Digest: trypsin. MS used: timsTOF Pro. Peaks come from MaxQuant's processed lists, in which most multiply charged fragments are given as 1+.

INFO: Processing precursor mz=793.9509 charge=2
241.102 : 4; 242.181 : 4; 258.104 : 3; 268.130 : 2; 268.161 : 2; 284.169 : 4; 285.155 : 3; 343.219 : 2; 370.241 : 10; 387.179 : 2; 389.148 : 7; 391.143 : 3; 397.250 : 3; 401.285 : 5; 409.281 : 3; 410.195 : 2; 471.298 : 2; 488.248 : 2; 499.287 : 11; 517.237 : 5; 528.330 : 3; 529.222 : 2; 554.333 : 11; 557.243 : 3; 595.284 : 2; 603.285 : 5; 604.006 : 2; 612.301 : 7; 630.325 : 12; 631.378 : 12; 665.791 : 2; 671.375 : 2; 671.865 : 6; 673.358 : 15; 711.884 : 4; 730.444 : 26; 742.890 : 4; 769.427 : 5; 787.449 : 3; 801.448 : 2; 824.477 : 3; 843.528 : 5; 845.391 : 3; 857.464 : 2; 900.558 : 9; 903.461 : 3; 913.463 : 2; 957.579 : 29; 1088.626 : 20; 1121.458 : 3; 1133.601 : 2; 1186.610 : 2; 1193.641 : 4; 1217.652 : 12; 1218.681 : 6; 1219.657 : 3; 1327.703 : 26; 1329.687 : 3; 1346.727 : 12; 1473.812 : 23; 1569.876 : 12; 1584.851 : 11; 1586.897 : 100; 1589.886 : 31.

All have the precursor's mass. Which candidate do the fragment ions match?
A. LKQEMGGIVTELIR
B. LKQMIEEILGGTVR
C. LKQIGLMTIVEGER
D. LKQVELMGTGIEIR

LKQEMGGIVTELIR, choice A. Count the b and y ions that match: 15 for A, 4 for B, 4 for C and 4 for D.

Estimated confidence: very high, 99%
Interpreted peaks: 401.29 -> y3, 631.38 -> y5, 730.44 -> y6, 843.53 -> y7, 900.56 -> y8, 957.58 -> y9, 1088.63 -> y10, 1217.65 -> y11, 673.36 -> y12++, 1473.81 -> y13, 370.24 -> b3, 499.29 -> b4, 630.33 -> b5, 857.46 -> b8, 1186.61 -> b11, 1327.70 -> y12-H2O, 1586.90 -> prec, 389.15 -> internal QEM